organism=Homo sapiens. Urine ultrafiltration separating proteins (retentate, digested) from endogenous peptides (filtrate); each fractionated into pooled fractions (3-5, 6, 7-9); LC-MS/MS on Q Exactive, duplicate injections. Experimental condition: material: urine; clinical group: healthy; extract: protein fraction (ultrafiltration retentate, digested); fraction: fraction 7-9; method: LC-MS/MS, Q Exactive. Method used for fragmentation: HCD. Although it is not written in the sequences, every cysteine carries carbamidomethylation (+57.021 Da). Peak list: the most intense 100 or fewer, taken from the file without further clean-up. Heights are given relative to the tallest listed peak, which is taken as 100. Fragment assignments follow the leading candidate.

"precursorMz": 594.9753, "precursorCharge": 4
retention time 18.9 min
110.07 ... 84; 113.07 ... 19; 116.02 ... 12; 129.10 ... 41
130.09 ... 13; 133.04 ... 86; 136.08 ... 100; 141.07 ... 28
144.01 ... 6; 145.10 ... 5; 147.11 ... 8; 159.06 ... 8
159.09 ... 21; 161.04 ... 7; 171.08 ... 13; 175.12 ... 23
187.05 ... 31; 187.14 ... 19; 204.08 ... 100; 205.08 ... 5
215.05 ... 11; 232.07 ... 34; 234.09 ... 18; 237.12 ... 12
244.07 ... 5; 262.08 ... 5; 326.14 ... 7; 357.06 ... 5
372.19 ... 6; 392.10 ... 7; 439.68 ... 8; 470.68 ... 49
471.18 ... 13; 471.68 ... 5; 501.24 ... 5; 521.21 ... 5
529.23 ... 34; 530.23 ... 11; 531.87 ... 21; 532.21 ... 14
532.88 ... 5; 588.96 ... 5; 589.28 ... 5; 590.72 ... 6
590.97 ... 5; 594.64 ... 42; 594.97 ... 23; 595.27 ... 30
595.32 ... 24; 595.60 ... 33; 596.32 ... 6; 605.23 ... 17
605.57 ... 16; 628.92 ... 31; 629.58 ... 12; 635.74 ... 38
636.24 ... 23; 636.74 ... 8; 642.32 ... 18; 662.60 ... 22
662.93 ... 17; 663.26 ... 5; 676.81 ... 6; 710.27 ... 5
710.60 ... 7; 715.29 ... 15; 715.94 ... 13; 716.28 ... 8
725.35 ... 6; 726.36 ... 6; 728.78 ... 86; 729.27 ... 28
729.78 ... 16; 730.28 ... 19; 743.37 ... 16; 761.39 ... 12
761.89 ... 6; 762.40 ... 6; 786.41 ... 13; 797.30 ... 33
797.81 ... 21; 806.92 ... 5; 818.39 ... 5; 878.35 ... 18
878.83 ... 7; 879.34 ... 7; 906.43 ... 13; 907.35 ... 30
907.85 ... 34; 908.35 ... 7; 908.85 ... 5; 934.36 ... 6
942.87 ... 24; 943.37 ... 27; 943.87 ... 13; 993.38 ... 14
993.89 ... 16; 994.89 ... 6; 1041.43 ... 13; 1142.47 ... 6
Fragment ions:
204.08 → a2
136.08 → immonium Y
133.04 → a1
728.78 → y10++
110.07 → immonium H
470.68 → y6++
635.74 → y9++
232.07 → b2
907.85 → y13++ iso1
797.30 → y11++
628.92 → y14+++
907.35 → y13++
943.37 → y14++ iso1
942.87 → y14++
594.97 → precursor++++
175.12 → y1
636.24 → y9++ iso1
662.60 → y15+++
797.81 → y11++ iso1
531.87 → y11+++
159.09 → immonium W
234.09 → int. CT-CO
605.23 → y13+++
662.93 → y15+++ iso1
993.89 → y15++ iso1
605.57 → y13+++ iso1
532.21 → y11+++ iso1
993.38 → y15++
715.94 → y16+++
943.87 → y14++ iso2
471.18 → y6++ iso1
636.74 → y9++ iso2
716.28 → y16+++ iso1
878.83 → y12++
908.35 → y13++ iso2
326.14 → y4++
392.10 → b3
590.72 → precursor-NH3++++
934.36 → y14-NH3++
908.85 → y13++ iso3
710.27 → b12-H2O++
262.08 → int. CT
471.68 → y6++ iso2
590.97 → precursor-NH3++++ iso1
244.07 → int. CT-H2O
205.08 → a2 iso1
663.26 → y15+++ iso2
Peptide matches:
1) CACTAGYHWSQDCECCRR | high, 99%
PTMs: only the fixed ones
Formula: C92H137N33O32S5
Calculated mass: 2375.8711 Da
Explained intensity: 62%
Protein: Tumor necrosis factor receptor superfamily member 11A (TNFRSF11A, Q9Y6Q6)
Residues: 112-129
Protein's organism: Homo sapiens
Order not fixed by the main ion series: C1-A2, S10-D12, C13-E14, C15-R17